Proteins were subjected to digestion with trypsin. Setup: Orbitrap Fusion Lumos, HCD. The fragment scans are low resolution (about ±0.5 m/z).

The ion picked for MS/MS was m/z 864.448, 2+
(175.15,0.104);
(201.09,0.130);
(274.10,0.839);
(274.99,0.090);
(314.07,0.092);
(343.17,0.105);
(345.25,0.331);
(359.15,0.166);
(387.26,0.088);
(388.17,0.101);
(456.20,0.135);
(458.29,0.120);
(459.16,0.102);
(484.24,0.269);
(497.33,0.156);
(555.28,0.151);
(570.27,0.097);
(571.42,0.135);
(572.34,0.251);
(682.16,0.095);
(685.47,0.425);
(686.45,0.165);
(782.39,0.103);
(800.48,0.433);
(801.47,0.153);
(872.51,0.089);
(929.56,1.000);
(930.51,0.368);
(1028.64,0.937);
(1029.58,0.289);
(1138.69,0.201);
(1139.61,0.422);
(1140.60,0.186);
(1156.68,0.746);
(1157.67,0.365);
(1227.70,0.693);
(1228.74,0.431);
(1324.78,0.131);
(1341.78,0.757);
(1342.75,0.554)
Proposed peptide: TGDINAQVEDNLLGIR
How sure: secure
PTMs: none | Precursor neutral mass: 1726.881 Da
Marked peaks:
- y1, 175.15
- b3, 274.10
- y3, 345.25
- a4, 359.15
- b4, 387.26
- y4, 458.29
- b5-NH3, 484.24
- b6-NH3, 555.28
- y5, 571.42
- b6, 572.34
- y6, 685.47
- y6 13C, 686.45
- b8-NH3, 782.39
- y7, 800.48
- y7 13C, 801.47
- y8, 929.56
- y8 13C, 930.51
- y9, 1028.64
- y9 13C, 1029.58
- y10-H2O, 1138.69
- b11-H2O or y10-NH3, 1139.61
- y10, 1156.68
- y10 13C, 1157.67
- y11, 1227.70
- y11 13C, 1228.74
- y12-NH3, 1324.78
- y12, 1341.78
- y12 13C, 1342.75